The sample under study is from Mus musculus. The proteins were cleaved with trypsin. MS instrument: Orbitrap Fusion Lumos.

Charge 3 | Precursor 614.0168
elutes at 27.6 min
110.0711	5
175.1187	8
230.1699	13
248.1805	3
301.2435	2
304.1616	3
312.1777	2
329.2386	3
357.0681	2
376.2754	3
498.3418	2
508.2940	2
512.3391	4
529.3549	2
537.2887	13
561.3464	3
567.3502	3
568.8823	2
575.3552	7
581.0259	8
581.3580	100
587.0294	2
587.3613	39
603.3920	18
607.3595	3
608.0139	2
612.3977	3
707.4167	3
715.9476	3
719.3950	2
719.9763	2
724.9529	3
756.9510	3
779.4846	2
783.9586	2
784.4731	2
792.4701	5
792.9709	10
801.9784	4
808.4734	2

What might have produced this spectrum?
1. [TMT6plex]-VTVHK[TMT6plex]IS[Phospho]PQHR (0.99)

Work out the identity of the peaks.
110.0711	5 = imm H
175.1187	8 = y1
230.1699	13 = cleaved tag
248.1805	3 = ?
301.2435	2 = a1
304.1616	3 = ?
312.1777	2 = y2
329.2386	3 = b1
357.0681	2 = ?
376.2754	3 = ?
498.3418	2 = ?
508.2940	2 = ?
512.3391	4 = b5²⁺
529.3549	2 = b3
537.2887	13 = y4
561.3464	3 = ?
567.3502	3 = ?
568.8823	2 = b6²⁺
575.3552	7 = ?
581.0259	8 = ?
581.3580	100 = prec-H3PO4³⁺
587.0294	2 = ?
587.3613	39 = ?
603.3920	18 = b7-H3PO4²⁺
607.3595	3 = y8-H3PO4²⁺
608.0139	2 = prec-H2O³⁺
612.3977	3 = ?
707.4167	3 = y10-H3PO4²⁺
715.9476	3 = b9-H3PO4²⁺
719.3950	2 = y6-H3PO4
719.9763	2 = ?
724.9529	3 = ?
756.9510	3 = ?
779.4846	2 = ?
783.9586	2 = ?
784.4731	2 = b10-H3PO4²⁺
792.4701	5 = ?
792.9709	10 = ?
801.9784	4 = ?
808.4734	2 = ?

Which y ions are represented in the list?
y1, y2 and y4.

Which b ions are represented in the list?
b1, b3, b5 and b6.

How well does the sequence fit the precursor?
Since the calculated m/z is 614.0168, the error works out to 0.0 ppm.